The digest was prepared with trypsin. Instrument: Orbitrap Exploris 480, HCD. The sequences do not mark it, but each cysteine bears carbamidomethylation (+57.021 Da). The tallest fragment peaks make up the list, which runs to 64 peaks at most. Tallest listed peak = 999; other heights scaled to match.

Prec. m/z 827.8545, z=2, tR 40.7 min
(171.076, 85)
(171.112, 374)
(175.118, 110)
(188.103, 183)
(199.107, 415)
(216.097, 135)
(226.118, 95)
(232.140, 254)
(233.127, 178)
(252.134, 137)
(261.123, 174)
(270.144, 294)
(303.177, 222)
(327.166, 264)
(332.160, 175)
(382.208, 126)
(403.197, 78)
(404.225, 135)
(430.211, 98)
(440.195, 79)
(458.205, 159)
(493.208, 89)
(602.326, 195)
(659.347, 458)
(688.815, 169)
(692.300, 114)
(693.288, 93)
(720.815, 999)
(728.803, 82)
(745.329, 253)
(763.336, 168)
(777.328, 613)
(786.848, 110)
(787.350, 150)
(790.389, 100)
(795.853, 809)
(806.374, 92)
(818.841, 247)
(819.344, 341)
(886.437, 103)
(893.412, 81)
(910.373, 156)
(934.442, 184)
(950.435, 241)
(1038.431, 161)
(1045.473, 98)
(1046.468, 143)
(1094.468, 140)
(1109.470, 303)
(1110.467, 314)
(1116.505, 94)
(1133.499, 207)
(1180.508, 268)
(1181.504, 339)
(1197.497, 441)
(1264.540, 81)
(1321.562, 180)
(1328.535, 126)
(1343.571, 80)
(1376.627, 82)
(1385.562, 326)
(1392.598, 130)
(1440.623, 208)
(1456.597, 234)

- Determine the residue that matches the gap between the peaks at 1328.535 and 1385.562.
  The step is 57.027; glycine (G) has residue mass 57.021 and matches it.

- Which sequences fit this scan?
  {"TPAGMSCGSM[+15.9949]GPTTAGR": "firm"}

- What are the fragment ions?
  795.853: precursor-CH4SO(2+) | 777.328: y16(2+) | 659.347: y7 | 1197.497: y12 | 199.107: b2 | 171.112: a2 | 819.344: precursor-NH3(2+) | 1385.562: y14 | 1110.467: y11 | 270.144: b3 | 327.166: b4 | 232.140: y2 | 745.329: y16-CH4SO(2+) | 818.841: precursor-H2O(2+) | 950.435: y10 | 1456.597: y15 | 303.177: y3 | 1133.499: y12-CH4SO | 602.326: y6 | 1321.562: y14-CH4SO | 458.205: b5 | 1046.468: y11-CH4SO | 252.134: b3-H2O | 404.225: y4 | 1392.598: y15-CH4SO | 1328.535: y13 | 175.118: y1 | 886.437: y10-CH4SO | 430.211: a5 | 226.118: int. PAG | 693.288: y14(2+) | 806.374: y8 | 728.803: y15(2+) | 1264.540: y13-CH4SO | 893.412: y9 | 440.195: b5-H2O

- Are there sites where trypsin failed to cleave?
  No missed sites.